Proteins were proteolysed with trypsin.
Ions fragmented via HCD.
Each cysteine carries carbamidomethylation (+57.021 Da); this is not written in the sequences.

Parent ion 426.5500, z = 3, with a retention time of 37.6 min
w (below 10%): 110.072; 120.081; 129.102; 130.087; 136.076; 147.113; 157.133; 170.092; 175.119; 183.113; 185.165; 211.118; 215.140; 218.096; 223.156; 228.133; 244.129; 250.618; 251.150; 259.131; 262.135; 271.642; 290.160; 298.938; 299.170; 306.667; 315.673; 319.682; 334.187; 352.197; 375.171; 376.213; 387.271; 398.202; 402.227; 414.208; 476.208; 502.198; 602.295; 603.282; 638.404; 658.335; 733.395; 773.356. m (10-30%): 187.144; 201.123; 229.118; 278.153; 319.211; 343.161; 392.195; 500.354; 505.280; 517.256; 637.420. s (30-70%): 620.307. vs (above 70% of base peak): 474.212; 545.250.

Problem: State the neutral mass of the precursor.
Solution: Multiplying (m/z − 1.00728) by 3 gives a neutral mass of 1276.628 Da.

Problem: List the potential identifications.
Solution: ARMN(deam)ALDLNMK
Confidence: 99%

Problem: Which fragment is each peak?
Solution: 129.102 y1-H2O+, 130.087 y1-NH3+, 147.113 y1+, 201.123 internal LD-CO, 211.118 b2-NH3+, 228.133 internal LN, 229.118 internal LD, 278.153 y2+, 343.161 internal DLN, 375.171 y3-NH3+, 392.195 y3+, 474.212 b4+, 505.280 y4+, 517.256 a5+, 545.250 b5+, 602.295 y5-H2O+, 603.282 y5-NH3+, 620.307 y5+, 658.335 b6+, 733.395 y6+, 773.356 b7+

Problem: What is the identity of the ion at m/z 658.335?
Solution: m/z 658.335 is labelled b6+, which refers to the first 6 residues (ARMNAL), charge 1+.

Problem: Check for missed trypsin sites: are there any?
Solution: The count is 1, after R2.

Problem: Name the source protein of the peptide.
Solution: Heme oxygenase 2 (HMOX2, P30519), residues 204 to 214.